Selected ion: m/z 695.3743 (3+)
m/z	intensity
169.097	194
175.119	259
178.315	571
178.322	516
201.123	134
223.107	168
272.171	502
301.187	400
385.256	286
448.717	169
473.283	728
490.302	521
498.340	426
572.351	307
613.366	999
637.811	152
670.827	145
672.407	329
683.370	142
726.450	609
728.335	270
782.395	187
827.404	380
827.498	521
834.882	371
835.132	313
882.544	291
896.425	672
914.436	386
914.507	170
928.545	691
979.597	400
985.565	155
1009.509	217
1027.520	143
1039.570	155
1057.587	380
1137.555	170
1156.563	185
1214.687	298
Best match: NLHTFDVSLETTLDLLPR
Confidence: confident, 99%
Modifications: none | Formula: C93H150N24O30 | Calculated mass: 2083.0950 Da | Matched intensity: 54% | Bond coverage: 12 of 17 | Residues whose order the peaks leave open: N1-D6
Peak annotations: 175.119 [y1+], 272.171 [y2+], 385.256 [y3+], 498.340 [y4+], 613.366 [y5+], 726.450 [y6+], 827.498 [y7+], 928.545 [y8+], 1057.587 [y9+], 728.335 [b6+], 827.404 [b7+], 914.436 [b8+], 1027.520 [b9+], 1156.563 [b10+], 1039.570 [y9-H2O+], 896.425 [b8-H2O+], 448.717 [b8-H2O++], 1009.509 [b9-H2O+], 670.827 [b12-H2O++], 201.123 [int SL]

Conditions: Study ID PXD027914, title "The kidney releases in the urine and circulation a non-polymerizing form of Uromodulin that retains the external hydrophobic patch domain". Sample conditions: organism: Homo sapiens; method: Orbitrap Fusion Lumos, trypsin digest, EThcD. Proteolytic enzyme: trypsin. Spectra were acquired by HCD fragmentation.